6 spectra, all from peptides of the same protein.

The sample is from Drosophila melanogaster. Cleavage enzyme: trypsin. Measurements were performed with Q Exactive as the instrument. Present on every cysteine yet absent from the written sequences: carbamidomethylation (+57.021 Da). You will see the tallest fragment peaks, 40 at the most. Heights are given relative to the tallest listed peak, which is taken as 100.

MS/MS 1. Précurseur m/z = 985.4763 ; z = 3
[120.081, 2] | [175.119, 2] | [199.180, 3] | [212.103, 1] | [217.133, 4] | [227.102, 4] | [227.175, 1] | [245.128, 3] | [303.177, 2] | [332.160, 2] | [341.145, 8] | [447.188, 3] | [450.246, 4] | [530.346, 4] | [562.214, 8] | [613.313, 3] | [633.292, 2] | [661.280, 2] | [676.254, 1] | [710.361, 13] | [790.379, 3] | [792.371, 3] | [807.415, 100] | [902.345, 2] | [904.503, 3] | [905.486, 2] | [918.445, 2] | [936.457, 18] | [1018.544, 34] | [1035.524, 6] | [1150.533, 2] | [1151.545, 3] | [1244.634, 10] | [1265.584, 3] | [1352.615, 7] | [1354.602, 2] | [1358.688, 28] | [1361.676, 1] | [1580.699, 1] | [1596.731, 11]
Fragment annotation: 175.119 [y1 +R]; 303.177 [y2 +Q]; 450.246 [y3 +F]; 613.313 [y4 +Y]; 710.361 [y5 +P]; 807.415 [y6 +P]; 936.457 [y7 +E]; 1035.524 [y8 +V]; 1265.584 [y10 +DD]; 633.292 [y10^2]; 1352.615 [y11 +S]; 1596.731 [y13 +PF]; 227.175 [b2 +LI]; 530.346 [b4 +FR]; 904.503 [b7 +PNY]; 1018.544 [b8 +N]; 1244.634 [b10 +PE]; 1358.688 [b11 +N]; 790.379 [y6-NH3]; 918.445 [y7-H2O]; 199.180 [a2]; 212.103 [internal PN]; 217.133 [internal PF-CO]; 227.102 [internal PE]; 245.128 [internal PF]; 332.160 [internal PFS]; 341.145 [internal NPE]; 447.188 [internal PFSD]; 562.214 [internal PFSDD]; 661.280 [internal PFSDDV]; 120.081 [imm F]
Peptide matches:
#1 LIFRPNYNPENPFSDDVEPPYFQR, 99%

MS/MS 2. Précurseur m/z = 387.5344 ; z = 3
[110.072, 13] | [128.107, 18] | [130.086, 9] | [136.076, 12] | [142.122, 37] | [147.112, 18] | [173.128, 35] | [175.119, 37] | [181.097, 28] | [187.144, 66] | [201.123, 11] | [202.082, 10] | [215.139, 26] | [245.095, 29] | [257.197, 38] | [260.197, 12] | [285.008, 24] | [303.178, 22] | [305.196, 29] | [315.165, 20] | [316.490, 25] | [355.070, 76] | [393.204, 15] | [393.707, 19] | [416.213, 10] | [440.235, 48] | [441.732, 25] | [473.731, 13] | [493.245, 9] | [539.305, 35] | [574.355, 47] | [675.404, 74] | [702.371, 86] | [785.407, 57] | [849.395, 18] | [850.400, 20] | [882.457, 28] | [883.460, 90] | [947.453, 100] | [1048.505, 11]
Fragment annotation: 175.119 [y1 +R]; 303.178 [y2 +Q]; 440.235 [y3 +H]; 539.305 [y4 +V]; 702.371 [y5 +Y]; 849.395 [y6 +M(+15.99)]; 473.731 [y7^2 +P]; 215.139 [b2 +IT]; 785.407 [y6-CH4SO]; 882.457 [y7-CH4SO]; 441.732 [y7-CH4SO^2]; 187.144 [a2]; 110.072 [imm H]; 136.076 [imm Y]
Peptide matches:
#1 ITPM(+15.99)YVHQR, 99%

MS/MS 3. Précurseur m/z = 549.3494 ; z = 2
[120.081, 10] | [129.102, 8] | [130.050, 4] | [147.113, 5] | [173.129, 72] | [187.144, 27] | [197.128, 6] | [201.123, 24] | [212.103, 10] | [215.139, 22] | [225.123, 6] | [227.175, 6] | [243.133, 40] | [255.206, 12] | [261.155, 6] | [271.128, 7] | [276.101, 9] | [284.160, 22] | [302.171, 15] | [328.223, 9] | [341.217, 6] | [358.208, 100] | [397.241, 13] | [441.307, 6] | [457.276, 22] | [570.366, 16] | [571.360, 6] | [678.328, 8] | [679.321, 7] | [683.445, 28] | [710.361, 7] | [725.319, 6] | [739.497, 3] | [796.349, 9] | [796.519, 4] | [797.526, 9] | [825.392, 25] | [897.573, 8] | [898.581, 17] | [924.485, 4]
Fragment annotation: 147.113 [y1 +K]; 261.155 [y2 +N]; 358.208 [y3 +P]; 457.276 [y4 +V]; 570.366 [y5 +L]; 683.445 [y6 +L]; 897.573 [y8 +TI]; 201.123 [b2 +SI]; 302.171 [b3 +T]; 129.102 [y1-H2O]; 284.160 [b3-H2O]; 397.241 [b4-H2O]; 173.129 [a2]; 187.144 [internal IT-CO]; 197.128 [internal VP]; 212.103 [internal PN]; 215.139 [internal IT]; 227.175 [internal IL]; 328.223 [internal ITI]; 441.307 [internal ITIL]
Peptide matches:
#1 SITILLVPNK, 99%

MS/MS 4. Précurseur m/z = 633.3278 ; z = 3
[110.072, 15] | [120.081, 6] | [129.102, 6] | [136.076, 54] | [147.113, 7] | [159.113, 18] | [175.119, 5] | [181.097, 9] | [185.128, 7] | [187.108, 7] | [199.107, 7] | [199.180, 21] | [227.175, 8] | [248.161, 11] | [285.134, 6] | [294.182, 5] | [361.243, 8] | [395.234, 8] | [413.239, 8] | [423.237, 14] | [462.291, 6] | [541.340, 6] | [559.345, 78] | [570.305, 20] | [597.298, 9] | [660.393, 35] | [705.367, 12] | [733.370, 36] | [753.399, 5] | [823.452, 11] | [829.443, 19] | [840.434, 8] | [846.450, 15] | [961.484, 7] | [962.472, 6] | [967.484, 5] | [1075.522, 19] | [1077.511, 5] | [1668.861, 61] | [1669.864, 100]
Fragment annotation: 147.113 [y1 +K]; 248.161 [y2 +T]; 361.243 [y3 +L]; 462.291 [y4 +T]; 559.345 [y5 +P]; 660.393 [y6 +T]; 823.452 [y7 +Y]; 187.108 [b2 +SV]; 423.237 [b4 +VH]; 570.305 [b5 +F]; 733.370 [b6 +Y]; 846.450 [b7 +I]; 961.484 [b8 +D]; 1075.522 [b9 +N]; 129.102 [y1-H2O]; 541.340 [y5-H2O]; 159.113 [a2]; 705.367 [a6]; 181.097 [internal TP-H2O]; 199.107 [internal TP]; 285.134 [internal HF]; 413.239 [internal TPTL]; 110.072 [imm H]; 120.081 [imm F]; 136.076 [imm Y]
Peptide matches:
#1 SVVHFYIDNYTPTLTK, 99%

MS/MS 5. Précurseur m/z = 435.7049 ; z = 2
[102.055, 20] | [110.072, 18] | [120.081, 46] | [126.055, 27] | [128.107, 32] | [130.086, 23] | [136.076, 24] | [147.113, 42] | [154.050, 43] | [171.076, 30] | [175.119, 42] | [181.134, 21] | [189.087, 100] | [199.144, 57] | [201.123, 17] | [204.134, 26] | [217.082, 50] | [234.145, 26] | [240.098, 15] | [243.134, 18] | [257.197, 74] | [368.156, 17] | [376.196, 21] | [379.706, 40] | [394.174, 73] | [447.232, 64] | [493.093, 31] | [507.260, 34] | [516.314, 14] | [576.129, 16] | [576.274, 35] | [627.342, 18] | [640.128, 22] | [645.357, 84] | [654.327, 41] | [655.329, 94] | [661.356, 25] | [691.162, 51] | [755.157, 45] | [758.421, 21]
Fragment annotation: 147.113 [y1 +K]; 234.145 [y2 +S]; 394.174 [y3 +C]; 507.260 [y4 +L]; 654.327 [y5 +F]; 217.082 [b2 +SE]; 130.086 [y1-NH3]; 189.087 [a2]; 102.055 [imm E]; 120.081 [imm F]
Peptide matches:
#1 SEFLCSK, 99%

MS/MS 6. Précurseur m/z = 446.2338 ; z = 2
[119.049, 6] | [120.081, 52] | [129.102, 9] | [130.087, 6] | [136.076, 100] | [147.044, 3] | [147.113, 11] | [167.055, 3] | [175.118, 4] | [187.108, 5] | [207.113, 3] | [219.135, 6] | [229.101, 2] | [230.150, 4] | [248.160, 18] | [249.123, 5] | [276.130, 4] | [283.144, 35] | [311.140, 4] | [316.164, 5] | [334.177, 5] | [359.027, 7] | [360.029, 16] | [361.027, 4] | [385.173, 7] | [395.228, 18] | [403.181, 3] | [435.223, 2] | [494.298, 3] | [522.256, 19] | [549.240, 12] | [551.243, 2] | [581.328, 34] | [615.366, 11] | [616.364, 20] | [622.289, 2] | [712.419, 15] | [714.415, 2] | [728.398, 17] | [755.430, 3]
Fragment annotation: 147.113 [y1 +K]; 248.160 [y2 +T]; 395.228 [y3 +F]; 494.298 [y4 +V]; 581.328 [y5 +S]; 728.398 [y6 +F]; 311.140 [b2 +YF]; 129.102 [y1-H2O]; 130.087 [y1-NH3]; 230.150 [y2-H2O]; 283.144 [a2]; 187.108 [internal SV]; 249.123 [internal FT]; 316.164 [internal FSV-H2O]; 334.177 [internal FSV]; 435.223 [internal SVFT]; 120.081 [imm F]; 136.076 [imm Y]
Peptide matches:
#1 YFSVFTK, 99%

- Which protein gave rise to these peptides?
  Uncharacterized protein, isoform B (Dmel\CG15824, Q9VPV1).